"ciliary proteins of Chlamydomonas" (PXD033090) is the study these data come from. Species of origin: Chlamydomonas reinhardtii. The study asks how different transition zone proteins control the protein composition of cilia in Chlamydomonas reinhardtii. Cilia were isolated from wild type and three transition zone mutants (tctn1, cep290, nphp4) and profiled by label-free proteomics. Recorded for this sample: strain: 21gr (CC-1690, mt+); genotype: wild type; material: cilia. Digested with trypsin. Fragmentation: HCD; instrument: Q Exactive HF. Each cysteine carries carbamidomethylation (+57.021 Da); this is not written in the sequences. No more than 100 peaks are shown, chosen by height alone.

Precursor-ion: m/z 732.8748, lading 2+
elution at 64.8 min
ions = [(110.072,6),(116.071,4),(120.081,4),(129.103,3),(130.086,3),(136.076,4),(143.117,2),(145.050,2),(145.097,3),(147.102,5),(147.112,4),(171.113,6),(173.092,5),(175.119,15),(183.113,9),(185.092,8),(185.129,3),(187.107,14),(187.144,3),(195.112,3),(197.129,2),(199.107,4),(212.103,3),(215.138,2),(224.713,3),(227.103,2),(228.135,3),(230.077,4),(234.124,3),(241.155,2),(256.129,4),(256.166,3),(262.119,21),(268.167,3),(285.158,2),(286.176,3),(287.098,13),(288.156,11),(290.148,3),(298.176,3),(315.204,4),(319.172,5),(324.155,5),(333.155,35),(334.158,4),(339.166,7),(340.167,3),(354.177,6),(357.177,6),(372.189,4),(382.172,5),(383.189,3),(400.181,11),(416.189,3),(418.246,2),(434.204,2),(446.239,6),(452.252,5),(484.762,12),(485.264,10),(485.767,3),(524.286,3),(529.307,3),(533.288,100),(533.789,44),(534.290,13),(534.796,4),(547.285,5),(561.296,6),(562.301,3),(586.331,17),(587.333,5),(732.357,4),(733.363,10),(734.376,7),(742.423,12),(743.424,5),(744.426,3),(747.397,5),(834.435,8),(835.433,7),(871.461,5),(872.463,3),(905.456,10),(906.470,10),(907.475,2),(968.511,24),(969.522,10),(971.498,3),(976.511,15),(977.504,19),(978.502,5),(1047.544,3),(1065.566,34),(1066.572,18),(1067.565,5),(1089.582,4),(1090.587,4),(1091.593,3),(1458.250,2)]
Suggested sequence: LGGGDPPEGVGPLGSR, probability 99%
Elemental formula: C62H101N19O22; Cleavages seen: 11 of 15; Protein match: Uncharacterized protein (CHLRE_01g022750v5, A0A2K3E663); Organism: Chlamydomonas reinhardtii; Stretches of unproven order: L1-G2, G9-V10, P12-L13, G14-S15
Fragment annotation: a2+ = 143.117 | b2+ = 171.113 | y1+ = 175.119 | internal-PP = 195.112 | internal-PE-CO = 199.107 | internal-PE = 227.103 | b3+ = 228.135 | internal-GGD = 230.077 | internal-GPL = 268.167 | b4+ = 285.158 | internal-GGGD = 287.098 | y3+ = 319.172 | internal-PPE = 324.155 | a5+ = 372.189 | b5-H2O+ = 382.172 | internal-PEGV = 383.189 | b5+ = 400.181 | y10++ = 484.762 | y10++ isotope = 485.264 | y10++ 2nd isotope = 485.767 | y11-H2O++ = 524.286 | y5+ = 529.307 | y11++ = 533.288 | y11++ isotope = 533.789 | y11++ 2nd isotope = 534.290 | y11++ 3rd isotope = 534.796 | y6+ = 586.331 | y6+ isotope = 587.333 | y8+ = 742.423 | y8+ isotope = 743.424 | y8+ 2nd isotope = 744.426 | y9+ = 871.461 | y9+ isotope = 872.463 | y10+ = 968.511 | y10+ isotope = 969.522 | y11-H2O+ = 1047.544 | y11+ = 1065.566 | y11+ isotope = 1066.572
Probably co-isolated: ATTTLAASSVGTLDR, 2+, precursor 732.39. Ions: b2+ = 173.092 | y2+ = 290.148 | y5+ = 561.296 | y7+ = 747.397 | y8+ = 834.435 | y10+ = 976.511